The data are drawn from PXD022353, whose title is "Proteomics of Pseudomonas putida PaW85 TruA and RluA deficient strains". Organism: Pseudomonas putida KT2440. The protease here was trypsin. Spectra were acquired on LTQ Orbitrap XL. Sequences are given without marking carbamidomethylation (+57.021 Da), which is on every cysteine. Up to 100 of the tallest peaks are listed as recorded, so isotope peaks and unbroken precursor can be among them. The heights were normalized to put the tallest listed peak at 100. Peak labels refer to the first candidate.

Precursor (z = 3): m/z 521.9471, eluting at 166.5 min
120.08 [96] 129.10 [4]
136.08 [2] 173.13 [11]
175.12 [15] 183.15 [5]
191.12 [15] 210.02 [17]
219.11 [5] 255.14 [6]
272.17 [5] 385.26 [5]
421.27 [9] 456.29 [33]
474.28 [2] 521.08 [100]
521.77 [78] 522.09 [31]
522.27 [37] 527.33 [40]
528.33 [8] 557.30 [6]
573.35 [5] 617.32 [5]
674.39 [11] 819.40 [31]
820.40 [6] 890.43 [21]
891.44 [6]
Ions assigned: y1 175.12; y2 272.17; y3 385.26; y4 456.29; y5 527.33; y6 674.39; b5 557.30; b7 819.40; b8 890.43; y2-NH3 255.14; internal AF-CO 191.12; internal AF 219.11; imm. F 120.08; y5 M+1 528.33; b7 M+1 820.40; b8 M+1 891.44
Best match: LRSEAFDAFAALPR [high, 99%]
Mods: none
Formula: C71H110N20O20
Calculated mass: 1562.8205 Da
Error: -0.7 ppm
Explained intensity: 50%
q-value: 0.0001
From protein: Type 1 L-asparaginase (ansA, Q88QJ6)
Location: 167-180
Taxon: Pseudomonas putida
Neutral mass: 1562.819 Da
Order not fixed by the main ion series: L1-A5, F6-D7